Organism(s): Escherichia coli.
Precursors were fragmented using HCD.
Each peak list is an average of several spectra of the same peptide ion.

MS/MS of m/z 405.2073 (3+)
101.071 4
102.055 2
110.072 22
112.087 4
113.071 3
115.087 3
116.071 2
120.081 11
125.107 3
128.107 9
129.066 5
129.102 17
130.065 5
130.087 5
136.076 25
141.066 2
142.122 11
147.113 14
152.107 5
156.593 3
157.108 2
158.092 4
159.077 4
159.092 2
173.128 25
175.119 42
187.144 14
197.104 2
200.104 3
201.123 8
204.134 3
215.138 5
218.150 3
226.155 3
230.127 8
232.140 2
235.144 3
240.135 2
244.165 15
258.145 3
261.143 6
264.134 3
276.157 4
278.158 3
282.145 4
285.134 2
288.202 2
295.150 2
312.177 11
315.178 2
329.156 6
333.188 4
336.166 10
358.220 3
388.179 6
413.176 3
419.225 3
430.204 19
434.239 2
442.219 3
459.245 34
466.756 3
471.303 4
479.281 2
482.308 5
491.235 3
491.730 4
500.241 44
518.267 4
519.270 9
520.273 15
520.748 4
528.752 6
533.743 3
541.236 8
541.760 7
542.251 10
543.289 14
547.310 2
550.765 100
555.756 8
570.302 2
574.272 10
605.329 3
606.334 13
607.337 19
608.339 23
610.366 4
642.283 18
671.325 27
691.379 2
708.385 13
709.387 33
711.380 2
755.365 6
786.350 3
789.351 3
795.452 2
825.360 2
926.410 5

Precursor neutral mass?
1212.600 Da, i.e. (m/z − 1.00728) × 3.

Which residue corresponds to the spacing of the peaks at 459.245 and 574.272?
Spacing 115.027 -> aspartate (D), residue mass 115.027.

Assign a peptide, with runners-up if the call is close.
  LTGRDPDFHR - 0.99

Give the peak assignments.
175.12 -> y1; 312.18 -> y2; 156.59 -> y2^2; 459.25 -> y3; 230.13 -> y3^2; 574.27 -> y4; 671.33 -> y5; 336.17 -> y5^2; 786.35 -> y6; 500.24 -> y8^2; 550.77 -> y9^2; 215.14 -> b2; 543.29 -> b5; 755.37 -> b7; 157.11 -> y1-18; 158.09 -> y1-17; 295.15 -> y2-17; 442.22 -> y3-17; 491.24 -> y8-18^2; 491.73 -> y8-17^2; 541.76 -> y9-18^2; 542.25 -> y9-17^2; 187.14 -> a2; 244.17 -> a3; 141.07 -> int. TG-18; 159.08 -> int. TG; 285.13 -> int. FH; 315.18 -> int. TGR; 329.16 -> int. GRD; 430.20 -> int. TGRD; 110.07 -> imm. H; 112.09 -> imm. R-17; 120.08 -> imm. F